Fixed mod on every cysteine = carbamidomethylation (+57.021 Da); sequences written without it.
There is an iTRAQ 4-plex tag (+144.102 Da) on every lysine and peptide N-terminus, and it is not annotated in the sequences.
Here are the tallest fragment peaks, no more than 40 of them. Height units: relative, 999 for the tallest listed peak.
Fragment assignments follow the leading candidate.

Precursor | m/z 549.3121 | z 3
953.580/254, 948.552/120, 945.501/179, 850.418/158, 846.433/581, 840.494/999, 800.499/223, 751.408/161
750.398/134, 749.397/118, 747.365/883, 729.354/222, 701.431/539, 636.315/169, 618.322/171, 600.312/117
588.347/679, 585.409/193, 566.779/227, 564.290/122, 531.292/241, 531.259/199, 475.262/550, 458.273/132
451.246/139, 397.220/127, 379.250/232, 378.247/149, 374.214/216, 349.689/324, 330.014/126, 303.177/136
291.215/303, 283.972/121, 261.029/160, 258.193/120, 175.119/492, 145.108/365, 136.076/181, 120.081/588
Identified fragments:
m/z 175.119: y1+ +R
m/z 585.409: y5+
m/z 948.552: y8+ +FTD
m/z 349.689: b5++
m/z 531.259: b8++ +FTD
m/z 566.779: b9++ +A
m/z 120.081: imm F
m/z 145.108: cleaved tag
Proposed sequence: GQRPDFTDAIILR (very likely, 90%)
Intensity explained: 22% | Bond coverage: 4 of 12 | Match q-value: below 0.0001 | From protein: Developmentally-regulated GTP-binding protein 2 (Drg2, Q9QXB9) | Residues: 298-310 | Protein's organism: Mus musculus

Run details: This sample is of Mus musculus origin. Conditions of this sample: material: sperm; itraq mix: Cmtm4 knockout and wild type. The protease here was trypsin. Acquisition instrument: Q Exactive.